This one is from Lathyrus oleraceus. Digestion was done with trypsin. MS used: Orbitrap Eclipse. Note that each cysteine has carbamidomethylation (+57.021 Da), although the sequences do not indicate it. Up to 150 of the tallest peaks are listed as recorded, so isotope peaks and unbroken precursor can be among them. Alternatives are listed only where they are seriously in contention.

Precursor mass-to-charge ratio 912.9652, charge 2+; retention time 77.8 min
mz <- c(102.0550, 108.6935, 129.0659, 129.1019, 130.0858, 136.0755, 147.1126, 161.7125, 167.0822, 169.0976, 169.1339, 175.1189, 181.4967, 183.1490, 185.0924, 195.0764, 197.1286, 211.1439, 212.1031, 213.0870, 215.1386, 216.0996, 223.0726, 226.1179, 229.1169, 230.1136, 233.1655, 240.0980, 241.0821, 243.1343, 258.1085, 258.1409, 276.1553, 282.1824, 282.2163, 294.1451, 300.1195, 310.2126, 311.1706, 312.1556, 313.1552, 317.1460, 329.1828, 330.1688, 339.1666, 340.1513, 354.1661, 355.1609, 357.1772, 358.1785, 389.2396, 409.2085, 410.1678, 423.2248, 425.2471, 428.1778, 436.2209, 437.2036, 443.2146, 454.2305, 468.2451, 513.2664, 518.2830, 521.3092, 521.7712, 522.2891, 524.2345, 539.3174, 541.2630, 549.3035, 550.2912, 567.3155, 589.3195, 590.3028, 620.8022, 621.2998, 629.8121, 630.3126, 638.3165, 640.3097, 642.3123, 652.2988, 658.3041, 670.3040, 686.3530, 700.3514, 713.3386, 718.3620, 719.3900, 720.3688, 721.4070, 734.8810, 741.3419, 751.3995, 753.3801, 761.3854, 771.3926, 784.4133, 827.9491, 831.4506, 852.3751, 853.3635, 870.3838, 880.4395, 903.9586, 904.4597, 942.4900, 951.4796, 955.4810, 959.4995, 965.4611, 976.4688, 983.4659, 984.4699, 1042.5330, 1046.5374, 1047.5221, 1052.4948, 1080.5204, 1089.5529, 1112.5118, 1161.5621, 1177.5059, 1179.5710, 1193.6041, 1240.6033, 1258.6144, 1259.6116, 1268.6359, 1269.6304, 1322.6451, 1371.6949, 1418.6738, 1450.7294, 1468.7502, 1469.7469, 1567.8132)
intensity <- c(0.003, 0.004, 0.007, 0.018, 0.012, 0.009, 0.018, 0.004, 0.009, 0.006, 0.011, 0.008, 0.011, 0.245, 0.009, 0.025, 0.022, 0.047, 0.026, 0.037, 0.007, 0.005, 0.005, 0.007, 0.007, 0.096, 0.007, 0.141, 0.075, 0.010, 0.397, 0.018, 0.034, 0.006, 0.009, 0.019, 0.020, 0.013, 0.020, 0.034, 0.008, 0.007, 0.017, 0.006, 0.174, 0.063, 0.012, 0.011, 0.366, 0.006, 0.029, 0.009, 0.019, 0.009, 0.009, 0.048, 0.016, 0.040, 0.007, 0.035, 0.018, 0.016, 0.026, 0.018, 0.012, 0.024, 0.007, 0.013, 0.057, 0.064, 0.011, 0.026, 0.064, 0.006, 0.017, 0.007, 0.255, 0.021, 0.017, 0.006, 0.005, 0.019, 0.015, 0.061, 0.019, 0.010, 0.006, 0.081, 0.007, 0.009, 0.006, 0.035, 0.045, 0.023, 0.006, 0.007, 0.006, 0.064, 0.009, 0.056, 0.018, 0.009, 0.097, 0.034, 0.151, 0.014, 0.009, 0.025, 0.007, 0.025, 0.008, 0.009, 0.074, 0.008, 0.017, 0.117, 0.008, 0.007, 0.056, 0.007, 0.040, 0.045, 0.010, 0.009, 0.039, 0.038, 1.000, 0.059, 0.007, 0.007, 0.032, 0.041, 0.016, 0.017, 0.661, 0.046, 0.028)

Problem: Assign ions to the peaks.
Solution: y1+ +K = 147.1126, y2+ +E = 276.1553, y3+ +I = 389.2396, y4+ +E = 518.2830, y5+ +A = 589.3195, y6+ +E = 718.3620, y7+ +I = 831.4506, y8+ +Q = 959.4995, y9+ +S = 1046.5374, y10+ +D = 1161.5621, y11+ +P = 1258.6144, y11++ = 629.8121, y12+ +I = 1371.6949, y12++ = 686.3530, y13+ +P = 1468.7502, y13++ = 734.8810, y14+ +V = 1567.8132, y14++ = 784.4133, b2+ +QE = 258.1085, b3+ +V = 357.1772, b4+ +P = 454.2305, b5+ +I = 567.3155, y1-H2O+ = 129.1019, y1-NH3+ = 130.0858, y6-H2O+ = 700.3514, y11-H2O+ = 1240.6033, y11-H2O++ = 620.8022, y13-H2O+ = 1450.7294, b2-H2O+ = 240.0980, b2-NH3+ = 241.0821, b3-H2O+ = 339.1666, b3-NH3+ = 340.1513, b4-H2O+ = 436.2209, b4-NH3+ = 437.2036, b5-H2O+ = 549.3035, b5-NH3+ = 550.2912, b7-H2O+ = 761.3854, b9-H2O+ = 976.4688, b10-H2O+ = 1089.5529, b13-H2O+ = 1418.6738, a2+ = 230.1136, a3+ = 329.1828, a5+ = 539.3174, parent-H2O++ = 903.9586, internal VP-CO = 169.1339, internal PI-CO = 183.1490, internal PD-CO = 185.0924, internal VP = 197.1286, internal PI = 211.1439, internal PD = 213.0870, internal IE-CO = 215.1386, internal SQ = 216.0996, internal EV = 229.1169, internal IE = 243.1343, internal PDS = 300.1195, internal VPI = 310.2126, internal PIPD = 423.2248, internal PDSQ = 428.1778, internal IEAE = 443.2146, internal PDSQI = 541.2630, internal PIPDSQ = 638.3165, internal PDSQIE = 670.3040, imm. E = 102.0550, b3+ isotope = 358.1785, y11-H2O++ isotope = 621.2998, y11++ isotope = 630.3126, parent-H2O++ isotope = 904.4597, y11+ isotope = 1259.6116, y13+ isotope = 1469.7469

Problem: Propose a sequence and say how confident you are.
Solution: QEVPIPDSQIEAEIEK
Match confidence: 99%

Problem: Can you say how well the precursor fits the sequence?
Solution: Computed m/z 912.9649, giving +0.3 ppm error.

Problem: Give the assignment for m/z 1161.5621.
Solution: The signal at m/z 1161.5621 is annotated y10+: the last 10 residues (DSQIEAEIEK), charge 1+.

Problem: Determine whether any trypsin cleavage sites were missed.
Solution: No missed cleavages.

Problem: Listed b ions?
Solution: b2, b3, b4 and b5.